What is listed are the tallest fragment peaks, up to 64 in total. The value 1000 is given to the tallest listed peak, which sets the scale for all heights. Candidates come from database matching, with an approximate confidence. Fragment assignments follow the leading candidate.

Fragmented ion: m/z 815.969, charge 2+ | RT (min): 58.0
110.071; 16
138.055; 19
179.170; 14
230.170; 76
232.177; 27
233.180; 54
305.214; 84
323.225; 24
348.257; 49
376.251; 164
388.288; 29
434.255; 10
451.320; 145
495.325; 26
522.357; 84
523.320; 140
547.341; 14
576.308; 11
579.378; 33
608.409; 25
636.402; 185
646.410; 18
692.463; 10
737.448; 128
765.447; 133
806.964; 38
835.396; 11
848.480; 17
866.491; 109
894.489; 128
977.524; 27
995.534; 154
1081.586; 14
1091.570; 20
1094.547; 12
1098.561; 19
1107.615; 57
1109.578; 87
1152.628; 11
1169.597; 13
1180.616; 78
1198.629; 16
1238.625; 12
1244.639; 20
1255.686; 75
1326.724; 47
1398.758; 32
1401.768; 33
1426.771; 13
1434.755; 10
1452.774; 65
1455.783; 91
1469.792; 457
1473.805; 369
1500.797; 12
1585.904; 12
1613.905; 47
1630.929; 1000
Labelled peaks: 305.214 [whole tag] | 348.257 [a1] | 376.251 [b1] | 451.320 [y1] | 495.325 [a2] | 522.357 [y2] | 523.320 [b2] | 608.409 [a3] | 636.402 [b3] | 737.448 [y4] | 765.447 [b4] | 806.964 [precursor-H2O 2+] | 848.480 [y5-H2O] | 866.491 [y5] | 894.489 [b5] | 977.524 [b6-H2O] | 995.534 [b6] | 1081.586 [a7] | 1091.570 [b7-H2O] | 1109.578 [b7] | 1152.628 [a8] | 1180.616 [b8] | 1255.686 [y8] | 1630.929 [precursor]
Assignment: [TMTpro]-AFLEETNAK[TMTpro] - 99%
Modified residues: a TMTpro tag on the N-terminus and a TMTpro tag on K9 | Molecular formula: C61[13C]14H121N13[15N]4O22 | Monoisotopic mass: 1629.9223 Da | Intensity explained: 63% | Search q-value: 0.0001 | Observed mass: 1629.923 Da | Stretches of unproven order: none

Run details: In terms of species, the sample is from Rattus norvegicus. Experimental condition: material: hippocampus; time: aged (70 weeks old at start); tmt mix: ethanol gavage and water gavage rats; fraction: 3. enzyme=trypsin. The instrument in this experiment was Q Exactive HF.